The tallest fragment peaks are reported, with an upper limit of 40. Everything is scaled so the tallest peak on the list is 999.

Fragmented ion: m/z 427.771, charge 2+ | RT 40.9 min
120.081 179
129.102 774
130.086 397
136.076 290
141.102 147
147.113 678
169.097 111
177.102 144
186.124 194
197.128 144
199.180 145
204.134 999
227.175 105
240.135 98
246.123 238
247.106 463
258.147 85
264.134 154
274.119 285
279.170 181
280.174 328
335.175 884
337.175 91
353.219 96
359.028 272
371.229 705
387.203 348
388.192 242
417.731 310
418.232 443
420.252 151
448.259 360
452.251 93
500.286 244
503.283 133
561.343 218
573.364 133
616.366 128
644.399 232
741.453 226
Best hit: IPAALLQ[Deamidated]K 95%
Modified residues: deamidation on Q7
Elemental formula: C40H71N9O11
Explained intensity: 30%
Observed mass: 853.527 Da
Fragment annotation: y1-H2O (129.102), y7++ (371.229), y1 (147.113), y1-NH3 (130.086), y6 (644.399), y7 (741.453), y5 (573.364), int PAA (240.135), b4 (353.219), y2-H2O (258.147)

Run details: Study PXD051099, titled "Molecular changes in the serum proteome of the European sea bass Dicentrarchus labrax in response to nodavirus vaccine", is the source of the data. The origin of the sample is Dicentrarchus labrax. Recorded for this sample: material: blood serum. Protease used: trypsin. Instrument for these spectra: Orbitrap Exploris 480.